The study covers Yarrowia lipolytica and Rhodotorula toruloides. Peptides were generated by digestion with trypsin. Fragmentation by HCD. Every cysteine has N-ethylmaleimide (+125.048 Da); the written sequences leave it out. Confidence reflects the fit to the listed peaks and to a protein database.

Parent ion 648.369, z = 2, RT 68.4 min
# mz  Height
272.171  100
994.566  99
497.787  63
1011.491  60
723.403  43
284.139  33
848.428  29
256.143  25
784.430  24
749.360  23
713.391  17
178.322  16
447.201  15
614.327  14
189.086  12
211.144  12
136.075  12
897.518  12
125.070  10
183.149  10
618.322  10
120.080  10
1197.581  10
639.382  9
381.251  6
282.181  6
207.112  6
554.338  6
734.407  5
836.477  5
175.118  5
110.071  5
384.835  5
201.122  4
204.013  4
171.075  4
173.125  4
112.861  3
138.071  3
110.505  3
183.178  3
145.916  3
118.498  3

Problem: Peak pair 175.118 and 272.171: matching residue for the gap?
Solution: A gap of 97.053 fits proline (P), residue mass 97.053.

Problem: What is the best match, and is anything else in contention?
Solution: TSIPLAVLNDPR
Confidence in the match: almost certain

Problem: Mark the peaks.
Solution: 272.171 (y2), 994.566 (y9), 497.787 (y9²⁺), 784.430 (y7), 713.391 (y6), 614.327 (y5), 189.086 (b2), 211.144 (int IP), 897.518 (y8), 183.149 (int IP-CO), 381.251 (int PLAV), 282.181 (int PLA), 175.118 (y1), 201.122 (int SI), 171.075 (b2-H2O)

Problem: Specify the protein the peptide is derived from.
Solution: RNA binding protein Jsn1 (Rt10032_c08g3678, A0A511KH11, Rhodotorula toruloides), residues 963 to 974; the same sequence is also encoded elsewhere (other genes: 3).

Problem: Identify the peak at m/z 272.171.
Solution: Identity of m/z 272.171: y2 - the last 2 residues (PR), charge 1+.

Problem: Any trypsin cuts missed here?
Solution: None were missed.

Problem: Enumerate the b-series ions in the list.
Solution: b2.